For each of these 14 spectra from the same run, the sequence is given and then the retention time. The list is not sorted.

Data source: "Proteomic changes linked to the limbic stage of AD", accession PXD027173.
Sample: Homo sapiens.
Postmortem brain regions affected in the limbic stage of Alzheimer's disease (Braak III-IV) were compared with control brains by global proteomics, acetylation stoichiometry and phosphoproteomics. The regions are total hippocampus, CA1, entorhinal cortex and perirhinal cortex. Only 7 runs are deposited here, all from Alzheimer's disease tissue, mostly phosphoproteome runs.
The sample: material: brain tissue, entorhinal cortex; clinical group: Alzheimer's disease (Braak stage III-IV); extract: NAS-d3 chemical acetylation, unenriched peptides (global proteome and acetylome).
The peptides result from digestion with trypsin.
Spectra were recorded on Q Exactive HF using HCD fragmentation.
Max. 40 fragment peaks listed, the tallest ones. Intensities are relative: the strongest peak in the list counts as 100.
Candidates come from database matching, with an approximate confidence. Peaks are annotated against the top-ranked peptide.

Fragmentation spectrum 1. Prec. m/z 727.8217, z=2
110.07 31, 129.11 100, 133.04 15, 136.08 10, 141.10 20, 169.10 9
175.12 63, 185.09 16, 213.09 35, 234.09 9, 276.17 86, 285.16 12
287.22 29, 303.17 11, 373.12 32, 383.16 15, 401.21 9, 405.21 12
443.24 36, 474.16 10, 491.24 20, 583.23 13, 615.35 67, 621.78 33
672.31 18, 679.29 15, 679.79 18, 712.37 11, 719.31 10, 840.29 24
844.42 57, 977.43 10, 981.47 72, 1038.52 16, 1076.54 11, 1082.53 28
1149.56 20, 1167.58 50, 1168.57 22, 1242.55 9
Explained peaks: y1 (175.12), y2 (276.17), y3 (405.21), y5 (615.35), y7 (844.42), y8 (981.47), y8(2+) (491.24), y9 (1082.53), y10 (1242.55), y10(2+) (621.78), y11(2+) (679.29), b2 (213.09), b3 (373.12), b4 (474.16), b7 (840.29), y6-17 (712.37), a2 (185.09), p-17(2+) (719.31), Imm-H (110.07), Imm-C(cam) (133.04), y11(2+)+i (679.79)
Assignment: PDC(cam)THDNPLETR (prob. 0.99)
RT: 45.5 min

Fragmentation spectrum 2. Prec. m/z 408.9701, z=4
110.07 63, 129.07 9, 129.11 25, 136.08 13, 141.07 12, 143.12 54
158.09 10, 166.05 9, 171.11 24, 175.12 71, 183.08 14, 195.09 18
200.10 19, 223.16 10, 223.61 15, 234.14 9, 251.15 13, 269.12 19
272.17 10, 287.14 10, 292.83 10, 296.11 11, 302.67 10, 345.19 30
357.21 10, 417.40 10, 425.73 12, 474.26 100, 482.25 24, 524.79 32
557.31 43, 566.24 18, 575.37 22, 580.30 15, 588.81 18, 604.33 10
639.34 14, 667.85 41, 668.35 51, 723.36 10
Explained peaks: y1 (175.12), y2 (272.17), y5 (557.31), y6(2+) (357.21), y7(2+) (425.73), y8(2+) (474.26), y9(2+) (524.79), y10(2+) (588.81), y11(2+) (639.34), y12(2+) (667.85), b2 (171.11), y1-17 (158.09), y10-17(2+) (580.30), y13-17(2+) (723.36), b7-18 (668.35), a2 (143.12), AQ internal (200.10), QGT-18 internal (269.12), QGT internal (287.14), Imm-H (110.07)
Assignment: VAQGTQTPHRPSTPR (prob. 0.99)
RT: 25.3 min

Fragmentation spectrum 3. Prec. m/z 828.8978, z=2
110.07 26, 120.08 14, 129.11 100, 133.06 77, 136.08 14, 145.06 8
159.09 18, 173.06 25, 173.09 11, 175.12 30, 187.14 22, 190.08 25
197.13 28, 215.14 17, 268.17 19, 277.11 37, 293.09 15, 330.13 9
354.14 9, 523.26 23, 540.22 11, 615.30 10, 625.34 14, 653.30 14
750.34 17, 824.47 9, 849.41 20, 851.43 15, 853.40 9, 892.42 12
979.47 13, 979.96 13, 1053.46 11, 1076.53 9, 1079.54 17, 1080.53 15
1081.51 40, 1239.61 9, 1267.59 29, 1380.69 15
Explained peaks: y1 (133.06), y2 (190.08), y3 (277.11), b2 (215.14), b6 (615.30), b10 (1081.51), b11 (1267.59), b12 (1380.69), y2-17 (173.06), b2-18 (197.13), b3-18 (268.17), a2 (187.14), SG internal (145.06), TA internal (173.09), AEE internal (330.13), SHE internal (354.14), SHEW internal (540.22), Imm-H (110.07), Imm-W (159.09)
Assignment: ITAEEAISHEWISGN (prob. 0.99)
RT: 115.0 min

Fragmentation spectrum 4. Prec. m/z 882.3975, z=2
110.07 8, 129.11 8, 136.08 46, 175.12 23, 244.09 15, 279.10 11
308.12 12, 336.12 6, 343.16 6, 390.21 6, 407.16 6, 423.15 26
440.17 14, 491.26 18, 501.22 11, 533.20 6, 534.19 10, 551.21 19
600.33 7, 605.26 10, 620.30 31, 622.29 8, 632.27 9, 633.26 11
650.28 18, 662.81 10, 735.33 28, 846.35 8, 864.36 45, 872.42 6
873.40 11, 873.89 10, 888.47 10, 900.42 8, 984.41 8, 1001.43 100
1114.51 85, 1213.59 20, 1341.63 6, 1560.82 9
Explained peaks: y1 (175.12), y3 (390.21), y4 (491.26), y5 (620.30), y6 (735.33), y7 (864.36), y8 (1001.43), y8(2+) (501.22), y9 (1114.51), y10 (1213.59), y11 (1341.63), b3 (308.12), b4 (423.15), b5 (551.21), b6 (650.28), b8 (900.42), y7-18 (846.35), y11-17(2+) (662.81), b5-18 (533.20), b5-17 (534.19), b6-18 (632.27), a6 (622.29), a8 (872.42), p-17(2+) (873.89), DQ internal (244.09), YD internal (279.10), GYD internal (336.12), DQV internal (343.16), YDQ internal (407.16), Imm-H (110.07), Imm-Y (136.08)
Assignment: SGYDQVLHEDETTNR (prob. 0.99)
RT: 62.0 min

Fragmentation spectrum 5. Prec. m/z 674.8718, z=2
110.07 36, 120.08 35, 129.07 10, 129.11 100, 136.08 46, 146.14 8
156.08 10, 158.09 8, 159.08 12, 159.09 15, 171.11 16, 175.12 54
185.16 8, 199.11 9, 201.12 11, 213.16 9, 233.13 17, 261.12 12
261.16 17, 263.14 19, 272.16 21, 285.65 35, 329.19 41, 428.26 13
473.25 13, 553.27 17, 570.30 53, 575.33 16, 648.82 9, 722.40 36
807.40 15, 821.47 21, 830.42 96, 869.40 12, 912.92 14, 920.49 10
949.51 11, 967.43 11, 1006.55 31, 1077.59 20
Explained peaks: y1 (175.12), y3 (329.19), y4 (428.26), y5 (575.33), y6 (722.40), y7 (821.47), y8 (949.51), y9 (1006.55), y10 (1077.59), b2 (159.08), b3 (272.16), y1-17 (158.09), Imm-F (120.08)
Assignment: SALAGQVFFVPGR (prob. 0.99)
RT: 113.2 min

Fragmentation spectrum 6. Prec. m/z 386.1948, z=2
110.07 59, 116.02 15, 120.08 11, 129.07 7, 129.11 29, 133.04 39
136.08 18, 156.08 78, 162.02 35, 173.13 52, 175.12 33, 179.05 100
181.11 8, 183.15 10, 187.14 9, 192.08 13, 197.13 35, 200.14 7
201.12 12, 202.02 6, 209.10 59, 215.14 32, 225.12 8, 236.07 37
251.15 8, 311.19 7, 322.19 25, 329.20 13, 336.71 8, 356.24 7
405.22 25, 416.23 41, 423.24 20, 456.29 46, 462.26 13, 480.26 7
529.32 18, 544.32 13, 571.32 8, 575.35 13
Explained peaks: y1 (179.05), y2 (236.07), b2 (209.10), b3 (322.19), b4 (423.24), b4-18 (405.22), a2 (181.11), Imm-H (110.07), Imm-C(cam) (133.04)
Assignment: AHITLGC(cam) (prob. 0.98)
RT: 45.3 min

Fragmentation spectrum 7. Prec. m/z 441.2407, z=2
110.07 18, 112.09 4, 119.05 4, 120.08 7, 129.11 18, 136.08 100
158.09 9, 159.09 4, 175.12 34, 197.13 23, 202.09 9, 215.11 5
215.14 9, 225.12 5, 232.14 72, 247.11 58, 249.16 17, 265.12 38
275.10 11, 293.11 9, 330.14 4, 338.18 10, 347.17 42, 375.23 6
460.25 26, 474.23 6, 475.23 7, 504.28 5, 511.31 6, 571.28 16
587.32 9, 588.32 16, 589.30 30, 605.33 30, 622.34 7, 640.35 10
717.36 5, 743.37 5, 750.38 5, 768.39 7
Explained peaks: y1 (175.12), y3 (375.23), y4 (504.28), y5 (605.33), y6 (768.39), y1-17 (158.09), y5-18 (587.32), y6-18 (750.38), a2 (249.16), Imm-R-17 (112.09), Imm-Y (136.08)
Assignment: LYTEVTR (prob. 0.99)
RT: 42.0 min

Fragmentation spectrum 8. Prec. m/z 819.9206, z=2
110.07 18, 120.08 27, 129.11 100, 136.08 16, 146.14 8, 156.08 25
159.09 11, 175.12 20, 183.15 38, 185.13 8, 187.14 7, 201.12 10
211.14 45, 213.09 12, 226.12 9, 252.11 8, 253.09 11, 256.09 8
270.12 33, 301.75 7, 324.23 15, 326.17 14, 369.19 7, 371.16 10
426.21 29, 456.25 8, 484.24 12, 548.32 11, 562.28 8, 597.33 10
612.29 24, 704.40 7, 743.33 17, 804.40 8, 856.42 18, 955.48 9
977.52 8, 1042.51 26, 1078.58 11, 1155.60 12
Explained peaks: y1 (156.08), y2 (270.12), y3 (369.19), y4 (426.21), y5 (612.29), y6 (743.33), y7 (856.42), y8 (955.48), y9 (1042.51), y10 (1155.60), b4 (371.16), b5 (484.24), b6 (597.33), y2-18 (252.11), y2-17 (253.09), b3-18 (256.09), a5 (456.25), PL-28 internal (183.15), LS internal (201.12), PL internal (211.14), DP internal (213.09), PLL internal (324.23), DPL internal (326.17), Imm-H (110.07), Imm-W (159.09)
Assignment: ASDPLLSVLMWGVNH (prob. 0.99)
RT: 136.7 min

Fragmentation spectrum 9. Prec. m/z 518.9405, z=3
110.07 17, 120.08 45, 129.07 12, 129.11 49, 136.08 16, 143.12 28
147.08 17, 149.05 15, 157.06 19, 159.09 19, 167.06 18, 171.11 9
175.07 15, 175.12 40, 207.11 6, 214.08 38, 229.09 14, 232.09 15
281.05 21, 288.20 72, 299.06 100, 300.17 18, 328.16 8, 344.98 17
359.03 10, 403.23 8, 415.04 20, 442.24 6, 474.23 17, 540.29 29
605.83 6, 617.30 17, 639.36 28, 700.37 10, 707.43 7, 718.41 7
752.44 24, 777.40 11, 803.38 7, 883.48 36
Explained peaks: y1 (175.12), y2 (288.20), y3 (403.23), y4 (540.29), y5 (639.36), y6 (752.44), y7 (883.48), y7(2+) (442.24), y12(2+) (605.83), b2 (175.07), b3 (232.09), b10 (803.38), b2-18 (157.06), b3-18 (214.08), a2 (147.08), GL-28 internal (143.12), GL internal (171.11), GGGG internal (229.09), Imm-H (110.07)
Assignment: SSGLGGGGVMLVHDIR (prob. 0.99)
RT: 88.8 min

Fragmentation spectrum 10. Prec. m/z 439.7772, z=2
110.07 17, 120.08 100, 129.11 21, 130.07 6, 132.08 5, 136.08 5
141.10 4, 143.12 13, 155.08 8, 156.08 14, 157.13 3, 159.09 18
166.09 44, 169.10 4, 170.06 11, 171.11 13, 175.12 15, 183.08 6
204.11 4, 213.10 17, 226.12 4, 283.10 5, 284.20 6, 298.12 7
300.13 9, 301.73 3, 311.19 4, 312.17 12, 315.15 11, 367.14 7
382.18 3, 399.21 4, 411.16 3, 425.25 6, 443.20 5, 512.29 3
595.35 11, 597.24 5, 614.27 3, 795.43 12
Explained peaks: y1 (156.08), y2 (213.10), y3 (312.17), y4 (425.25), y6 (595.35), b2 (171.11), b3 (284.20), a2 (143.12), Imm-H (110.07)
Assignment: VAIGIIVGH (prob. 0.99)
RT: 92.0 min

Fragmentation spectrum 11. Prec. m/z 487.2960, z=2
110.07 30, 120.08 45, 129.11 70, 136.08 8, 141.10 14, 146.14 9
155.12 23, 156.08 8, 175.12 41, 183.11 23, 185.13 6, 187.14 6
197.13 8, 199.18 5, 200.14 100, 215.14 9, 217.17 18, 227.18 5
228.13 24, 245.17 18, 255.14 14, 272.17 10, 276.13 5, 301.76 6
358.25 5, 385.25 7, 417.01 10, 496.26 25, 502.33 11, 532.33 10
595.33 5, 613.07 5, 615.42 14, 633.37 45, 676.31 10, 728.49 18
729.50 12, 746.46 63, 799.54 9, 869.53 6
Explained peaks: y1 (175.12), y2 (272.17), y3 (385.25), y4 (532.33), y5 (633.37), y6 (746.46), b2 (228.13), y2-17 (255.14), a2 (200.14), IT-28 internal (187.14), IT-18 internal (197.13), IT internal (215.14), Imm-F (120.08)
Assignment: NIITFLPR (prob. 0.99)
RT: 108.1 min

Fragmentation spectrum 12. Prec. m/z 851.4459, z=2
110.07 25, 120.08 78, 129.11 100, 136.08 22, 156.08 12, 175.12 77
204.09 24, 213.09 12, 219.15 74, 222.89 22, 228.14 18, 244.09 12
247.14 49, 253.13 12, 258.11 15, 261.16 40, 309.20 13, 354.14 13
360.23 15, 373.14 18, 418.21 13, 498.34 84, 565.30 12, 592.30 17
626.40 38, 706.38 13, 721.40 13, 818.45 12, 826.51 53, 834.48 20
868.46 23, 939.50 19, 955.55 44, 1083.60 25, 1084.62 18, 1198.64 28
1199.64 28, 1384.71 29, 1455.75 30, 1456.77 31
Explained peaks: y1 (175.12), y4 (498.34), y5 (626.40), y7 (826.51), y8 (955.55), y10 (1198.64), y12 (1384.71), y13 (1455.75), b2 (247.14), a2 (219.15), VAG internal (228.14), DQ internal (244.09), QE internal (258.11), EDQ internal (373.14), Imm-F (120.08), y10+i (1199.64)
Assignment: FVAGEDQESIQPLLR (prob. 0.99)
RT: 104.7 min

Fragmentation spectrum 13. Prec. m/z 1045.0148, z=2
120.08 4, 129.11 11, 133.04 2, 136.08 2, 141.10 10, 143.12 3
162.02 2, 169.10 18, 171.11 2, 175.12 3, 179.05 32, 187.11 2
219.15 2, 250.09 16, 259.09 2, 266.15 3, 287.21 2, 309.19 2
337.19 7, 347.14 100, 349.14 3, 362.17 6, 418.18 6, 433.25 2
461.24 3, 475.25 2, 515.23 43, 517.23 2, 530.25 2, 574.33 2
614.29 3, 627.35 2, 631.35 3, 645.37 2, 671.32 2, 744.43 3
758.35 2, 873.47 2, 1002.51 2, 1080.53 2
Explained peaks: y1 (179.05), y2 (250.09), y3 (347.14), y4 (418.18), y5 (515.23), y6 (614.29), y8 (758.35), b3 (362.17), b4 (461.24), b5 (574.33), b6 (631.35), b7 (744.43), b8 (873.47), b9 (1002.51), a2 (219.15), PA-28 internal (141.10), LG-28 internal (143.12), PA internal (169.10), LG internal (171.11), SV internal (187.11), EE internal (259.09), PAP internal (266.15), PAPA internal (337.19), Imm-F (120.08), Imm-C(cam) (133.04)
Assignment: FVDVLGLEEESLGSVPAPAC(cam) (prob. 0.99)
RT: 136.6 min

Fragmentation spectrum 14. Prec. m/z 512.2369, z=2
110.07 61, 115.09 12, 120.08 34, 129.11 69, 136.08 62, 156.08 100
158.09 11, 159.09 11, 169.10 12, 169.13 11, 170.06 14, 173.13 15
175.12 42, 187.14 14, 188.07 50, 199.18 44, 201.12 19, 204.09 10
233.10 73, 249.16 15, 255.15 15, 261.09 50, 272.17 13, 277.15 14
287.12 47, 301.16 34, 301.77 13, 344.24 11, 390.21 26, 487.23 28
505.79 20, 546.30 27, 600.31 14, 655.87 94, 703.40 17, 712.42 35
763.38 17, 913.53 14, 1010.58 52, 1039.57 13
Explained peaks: y1 (156.08), y2 (287.12), y4 (487.23), y5 (600.31), y6 (763.38), b2 (261.09), a2 (233.10), Imm-H (110.07), Imm-Y (136.08)
Assignment: MEYLSLMH (prob. 0.99)
RT: 103.0 min